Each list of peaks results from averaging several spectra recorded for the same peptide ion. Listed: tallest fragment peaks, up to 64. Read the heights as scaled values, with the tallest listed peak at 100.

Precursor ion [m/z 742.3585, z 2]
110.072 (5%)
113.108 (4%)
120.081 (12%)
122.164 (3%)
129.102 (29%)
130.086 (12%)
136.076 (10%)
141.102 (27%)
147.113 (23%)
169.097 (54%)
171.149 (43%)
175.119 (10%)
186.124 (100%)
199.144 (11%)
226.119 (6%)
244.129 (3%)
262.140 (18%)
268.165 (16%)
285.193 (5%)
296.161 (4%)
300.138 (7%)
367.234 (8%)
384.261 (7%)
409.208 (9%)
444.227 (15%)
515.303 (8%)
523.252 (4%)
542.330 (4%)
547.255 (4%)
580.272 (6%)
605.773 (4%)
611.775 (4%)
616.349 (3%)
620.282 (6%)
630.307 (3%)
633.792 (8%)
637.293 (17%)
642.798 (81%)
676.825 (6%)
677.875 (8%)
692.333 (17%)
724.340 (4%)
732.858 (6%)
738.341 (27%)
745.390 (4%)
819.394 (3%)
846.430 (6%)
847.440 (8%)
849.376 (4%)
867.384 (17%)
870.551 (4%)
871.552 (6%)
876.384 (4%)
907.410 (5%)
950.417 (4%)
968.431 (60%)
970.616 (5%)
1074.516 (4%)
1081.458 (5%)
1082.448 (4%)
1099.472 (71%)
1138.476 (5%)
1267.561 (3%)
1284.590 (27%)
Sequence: VVK(+58.01)MTETGGNFDK
Estimated probability: 0.99
Competing matches: -
Modifications: carboxymethylation on K3; Molecular formula: C63H102N16O23S; Calculated mass: 1482.7024 Da; Share of listed intensity explained: 43%; Bonds covered: 11 of 12; Protein match: 3-hydroxydecanoyl-[acyl-carrier-protein] dehydratase (fabA, P0A6Q3); Protein positions: 40-52; Species: Escherichia coli
Labelled peaks:
110.072 (5%) unassigned
113.108 (4%) unassigned
120.081 (12%) imm. F
122.164 (3%) unassigned
129.102 (29%) y(1)-18
130.086 (12%) y(1)-17
136.076 (10%) unassigned
141.102 (27%) unassigned
147.113 (23%) y(1)
169.097 (54%) unassigned
171.149 (43%) a(2)
175.119 (10%) unassigned
186.124 (100%) unassigned
199.144 (11%) b(2)
226.119 (6%) unassigned
244.129 (3%) y(2)-18
262.140 (18%) y(2)
268.165 (16%) unassigned
285.193 (5%) unassigned
296.161 (4%) unassigned
300.138 (7%) unassigned
367.234 (8%) b(3)-18
384.261 (7%) unassigned
409.208 (9%) y(3)
444.227 (15%) unassigned
515.303 (8%) unassigned
523.252 (4%) y(4)
542.330 (4%) unassigned
547.255 (4%) unassigned
580.272 (6%) y(5)
605.773 (4%) unassigned
611.775 (4%) unassigned
616.349 (3%) unassigned
620.282 (6%) unassigned
630.307 (3%) unassigned
633.792 (8%) unassigned
637.293 (17%) y(6)
642.798 (81%) unassigned
676.825 (6%) unassigned
677.875 (8%) unassigned
692.333 (17%) unassigned
724.340 (4%) unassigned
732.858 (6%) unassigned
738.341 (27%) y(7)
745.390 (4%) unassigned
819.394 (3%) unassigned
846.430 (6%) unassigned
847.440 (8%) unassigned
849.376 (4%) y(8)-18
867.384 (17%) y(8)
870.551 (4%) unassigned
871.552 (6%) unassigned
876.384 (4%) unassigned
907.410 (5%) unassigned
950.417 (4%) y(9)-18
968.431 (60%) y(9)
970.616 (5%) unassigned
1074.516 (4%) unassigned
1081.458 (5%) y(10)-18
1082.448 (4%) y(10)-17
1099.472 (71%) y(10)
1138.476 (5%) unassigned
1267.561 (3%) y(11)-18
1284.590 (27%) unassigned

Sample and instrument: Biological source: Escherichia coli. Note that fragmentation was by HCD.